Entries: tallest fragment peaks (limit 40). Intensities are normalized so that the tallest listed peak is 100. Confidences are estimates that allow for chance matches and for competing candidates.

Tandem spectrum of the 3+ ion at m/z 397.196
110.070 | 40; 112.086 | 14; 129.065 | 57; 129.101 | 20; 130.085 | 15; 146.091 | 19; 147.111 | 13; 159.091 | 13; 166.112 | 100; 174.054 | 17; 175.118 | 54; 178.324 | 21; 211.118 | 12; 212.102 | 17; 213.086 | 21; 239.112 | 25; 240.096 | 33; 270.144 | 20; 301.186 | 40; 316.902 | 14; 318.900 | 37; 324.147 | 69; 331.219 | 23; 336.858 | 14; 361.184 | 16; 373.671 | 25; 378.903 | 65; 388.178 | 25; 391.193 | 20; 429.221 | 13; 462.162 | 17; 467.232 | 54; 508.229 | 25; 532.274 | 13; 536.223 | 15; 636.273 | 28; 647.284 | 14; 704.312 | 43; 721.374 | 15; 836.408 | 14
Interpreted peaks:
imm(H): 110.070
y1-H2O: 129.101
y1-NH3: 130.085
y1: 147.111
imm(W): 159.091
b2-H2O: 239.112
b2-NH3: 240.096
y3: 301.186
precursor-H2O(3+): 391.193
y8(2+): 467.232
int. PDWH: 536.223
y6: 721.374
y7: 836.408
Candidate peptides:
#1 QQPDWHPPGK	99%
Elemental formula: C54H76N16O15
Calculated monoisotopic mass: 1188.5676 Da
Order not shown by the fragments: W5-P7, P8-G9

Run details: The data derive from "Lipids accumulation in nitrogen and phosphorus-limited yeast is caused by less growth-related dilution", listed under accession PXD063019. The study's record names Yarrowia lipolytica and Rhodotorula toruloides. Recorded for this sample: strain: IFO0880; material: cells; method: label-free data-dependent acquisition, Orbitrap Fusion Lumos. Cleavage enzyme: trypsin. Ion dissociation was performed by HCD.